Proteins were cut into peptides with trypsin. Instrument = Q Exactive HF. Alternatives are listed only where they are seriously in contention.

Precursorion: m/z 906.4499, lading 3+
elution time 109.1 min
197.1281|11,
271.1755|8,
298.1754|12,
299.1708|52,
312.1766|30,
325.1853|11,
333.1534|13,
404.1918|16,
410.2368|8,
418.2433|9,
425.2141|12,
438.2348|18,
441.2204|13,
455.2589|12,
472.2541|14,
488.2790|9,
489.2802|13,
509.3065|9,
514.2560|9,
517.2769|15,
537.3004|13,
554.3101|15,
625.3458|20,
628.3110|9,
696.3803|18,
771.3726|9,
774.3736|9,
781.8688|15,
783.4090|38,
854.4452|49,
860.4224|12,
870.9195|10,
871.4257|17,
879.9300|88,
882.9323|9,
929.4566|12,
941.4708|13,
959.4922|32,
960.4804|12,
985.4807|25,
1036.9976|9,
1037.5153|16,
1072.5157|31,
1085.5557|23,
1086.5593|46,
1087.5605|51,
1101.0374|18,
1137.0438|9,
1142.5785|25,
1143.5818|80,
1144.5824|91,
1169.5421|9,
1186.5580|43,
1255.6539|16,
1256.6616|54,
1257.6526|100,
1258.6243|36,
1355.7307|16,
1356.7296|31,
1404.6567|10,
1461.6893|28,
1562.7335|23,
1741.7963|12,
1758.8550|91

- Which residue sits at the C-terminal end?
  Arginine, symbol R.

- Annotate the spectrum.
  y(2) +HR 312.1766; y(3) +E 441.2204; y(5) +AL 625.3458; y(6) +A 696.3803; y(7) +S 783.4090; y(8) +A 854.4452; y(9) +M 985.4807; y(10) +S 1072.5157; y(11) +N 1186.5580; y(13) +FA 1404.6567; y(14) +G 1461.6893; y(15) +T 1562.7335; y(15)^2 781.8688; y(17) +PV 1758.8550; y(17)^2 879.9300; y(18)^2 +V 929.4566; y(23)^2 1101.0374; b(3) +IGQ 299.1708; b(5) +FA 517.2769; b(10) 860.4224; b(11) +V 959.4922; b(14) +PVT 1256.6616; y(11)-NH3 1169.5421; y(17)-H2O^2 870.9195; y(17)-NH3^2 871.4257; b(7)-NH3 628.3110; b(9)-H2O 771.3726; a(3) 271.1755; a(5) 489.2802; VP internal 197.1281; PVT internal 298.1754; GQF internal 333.1534; GQFA internal 404.1918

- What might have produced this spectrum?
  IGQFAGAGSAVPVTGFANSMASAALEHR
P(correct): 99%
Probable co-eluting peptide: GVANLVLGPGATVGDELAR/2 at m/z 905.00, with b(5) 455.2589; y(4) 488.2790; y(11) 1085.5557; y(12) 1142.5785; y(13) 1255.6539